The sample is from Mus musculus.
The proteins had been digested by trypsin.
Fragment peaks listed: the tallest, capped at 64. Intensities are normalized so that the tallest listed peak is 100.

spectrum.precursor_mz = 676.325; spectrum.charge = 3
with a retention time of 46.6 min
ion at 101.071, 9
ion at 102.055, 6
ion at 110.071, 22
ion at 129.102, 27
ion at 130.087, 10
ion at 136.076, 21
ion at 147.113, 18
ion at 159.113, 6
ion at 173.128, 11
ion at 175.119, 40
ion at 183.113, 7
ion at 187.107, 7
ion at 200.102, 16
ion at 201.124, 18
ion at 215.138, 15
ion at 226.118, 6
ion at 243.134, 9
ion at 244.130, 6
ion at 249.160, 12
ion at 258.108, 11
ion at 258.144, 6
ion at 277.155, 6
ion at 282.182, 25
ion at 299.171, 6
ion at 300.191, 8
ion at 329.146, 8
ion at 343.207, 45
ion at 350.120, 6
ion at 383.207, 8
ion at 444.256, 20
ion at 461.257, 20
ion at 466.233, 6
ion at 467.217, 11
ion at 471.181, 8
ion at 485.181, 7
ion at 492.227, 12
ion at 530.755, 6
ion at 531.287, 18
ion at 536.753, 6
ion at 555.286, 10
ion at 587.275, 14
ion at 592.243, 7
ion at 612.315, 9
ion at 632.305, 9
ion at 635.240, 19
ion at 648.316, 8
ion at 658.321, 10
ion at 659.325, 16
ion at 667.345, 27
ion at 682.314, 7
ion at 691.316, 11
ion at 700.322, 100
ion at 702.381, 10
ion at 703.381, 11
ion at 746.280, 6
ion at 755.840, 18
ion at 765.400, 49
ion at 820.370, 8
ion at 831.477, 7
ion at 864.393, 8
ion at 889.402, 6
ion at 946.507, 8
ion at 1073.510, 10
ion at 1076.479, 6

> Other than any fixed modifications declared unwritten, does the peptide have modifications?
Yes, specifically trioxidation on C10.

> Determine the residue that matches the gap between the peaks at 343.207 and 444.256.
Observed difference: 101.049. Matching residue: threonine (T). Residue mass: 101.048.

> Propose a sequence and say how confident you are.
LSVAQEPETC[+47.9847]RPHSTPAR
ID confidence: 0.90

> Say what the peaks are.
imm(Q) at 101.071; imm(E) at 102.055; imm(H) at 110.071; SV-28 internal at 159.113; a2 at 173.128; y1 at 175.119; b2-18 at 183.113; SV internal at 187.107; AQ internal at 200.102; b2 at 201.124; QE internal at 258.108; SVA internal at 258.144; b3-18 at 282.182; VAQ internal at 299.171; b3 at 300.191; AQE internal at 329.146; y3 at 343.207; y7^2 at 383.207; y4 at 444.256; y8^2 at 461.257; y5 at 531.287; y9^2 at 536.753; y10^2 at 587.275; PETC[+47.9847]R internal at 635.240; y12-18^2 at 691.316; y12^2 at 700.322; y13-18^2 at 755.840; y7 at 765.400; y15^2 at 864.393